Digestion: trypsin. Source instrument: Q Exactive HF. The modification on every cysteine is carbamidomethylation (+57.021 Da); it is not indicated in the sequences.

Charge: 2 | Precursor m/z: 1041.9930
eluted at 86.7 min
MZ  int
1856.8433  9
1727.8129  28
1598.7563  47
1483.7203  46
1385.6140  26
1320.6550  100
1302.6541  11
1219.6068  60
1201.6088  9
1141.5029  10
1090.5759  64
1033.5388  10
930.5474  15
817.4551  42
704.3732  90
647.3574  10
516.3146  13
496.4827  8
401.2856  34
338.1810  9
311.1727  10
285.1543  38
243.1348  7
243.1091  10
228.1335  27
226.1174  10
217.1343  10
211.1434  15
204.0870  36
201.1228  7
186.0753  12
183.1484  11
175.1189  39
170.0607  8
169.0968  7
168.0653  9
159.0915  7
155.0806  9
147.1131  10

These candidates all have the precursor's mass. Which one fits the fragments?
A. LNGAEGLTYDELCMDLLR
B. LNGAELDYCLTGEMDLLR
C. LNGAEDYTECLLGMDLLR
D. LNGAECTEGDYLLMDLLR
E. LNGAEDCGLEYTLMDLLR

Answer: C (LNGAEDYTECLLGMDLLR). Looking at matched b and y ions, we get 8 for A, 8 for B, 15 for C, 8 for D and 9 for E.

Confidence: confident
Fragment annotation: y1 (175.1189), b2 (228.1335), int. NGA (243.1091), b3 (285.1543), b4-H2O (338.1810), y3 (401.2856), y4 (516.3146), y5 (647.3574), y6 (704.3732), y7 (817.4551), y8 (930.5474), y9 (1090.5759), y10-H2O (1201.6088), y10 (1219.6068), y11-H2O (1302.6541), y11 (1320.6550), y12 (1483.7203), y13 (1598.7563), y14 (1727.8129)